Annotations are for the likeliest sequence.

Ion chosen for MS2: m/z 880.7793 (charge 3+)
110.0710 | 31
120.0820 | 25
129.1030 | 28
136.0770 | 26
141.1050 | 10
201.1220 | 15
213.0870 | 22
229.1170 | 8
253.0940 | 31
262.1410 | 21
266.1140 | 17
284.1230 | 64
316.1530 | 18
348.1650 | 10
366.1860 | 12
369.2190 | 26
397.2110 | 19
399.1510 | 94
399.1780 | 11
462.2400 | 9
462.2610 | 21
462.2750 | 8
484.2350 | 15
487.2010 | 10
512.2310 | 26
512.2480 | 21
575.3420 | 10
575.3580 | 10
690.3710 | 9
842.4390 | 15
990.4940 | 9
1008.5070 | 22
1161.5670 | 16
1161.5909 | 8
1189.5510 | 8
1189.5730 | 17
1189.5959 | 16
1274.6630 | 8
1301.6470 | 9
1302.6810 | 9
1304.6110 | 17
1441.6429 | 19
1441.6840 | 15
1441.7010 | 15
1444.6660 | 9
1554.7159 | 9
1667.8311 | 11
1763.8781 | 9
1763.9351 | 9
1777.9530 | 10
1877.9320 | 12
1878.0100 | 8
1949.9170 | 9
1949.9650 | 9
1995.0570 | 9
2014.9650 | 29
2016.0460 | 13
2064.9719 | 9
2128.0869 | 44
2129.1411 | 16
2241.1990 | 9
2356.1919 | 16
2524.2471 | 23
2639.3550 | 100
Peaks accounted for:
y2 +DK 262.14
y4 +SL 462.26
y5 +I 575.34
y6 +D 690.37
y8 +YH 990.49
y15 1763.94
y17 +HD 2016.05
y17^2 1008.51
y18 +I 2129.14
y22^3 842.44
b2 +DP 213.09
b3 +A 284.12
b4 +D 399.15
b5 +I 512.23
y1-18 129.10
b3-18 266.11
a5 484.24
internal DIS 316.15
internal PADI 397.21
internal AYHD 487.20
H immonium 110.07
F immonium 120.08
Y immonium 136.08
Leading candidate: DPADIIHDFQRGLTAYHDISLDK [near certain]
Molecular formula: C117H178N32O38
Observed mass: 2639.316 Da

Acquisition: Sample origin: Homo sapiens. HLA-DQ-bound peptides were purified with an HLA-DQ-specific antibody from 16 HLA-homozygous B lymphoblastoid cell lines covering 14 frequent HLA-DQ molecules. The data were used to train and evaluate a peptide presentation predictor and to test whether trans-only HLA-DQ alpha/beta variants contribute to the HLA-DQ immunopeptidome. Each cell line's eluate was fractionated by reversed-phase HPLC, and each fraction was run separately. Conditions of this sample: run type: fraction series; strain: IHW09004; material: HLA-homozygous B lymphoblastoid cells; medium: RPMI with 15% fetal bovine serum and sodium pyruvate; extract: HLA-DQ-bound peptides (SPVL3 antibody affinity eluate); fraction: RP-HPLC fraction 26. No protease digestion was performed before the peptides were measured. The instrument used was TripleTOF 5600.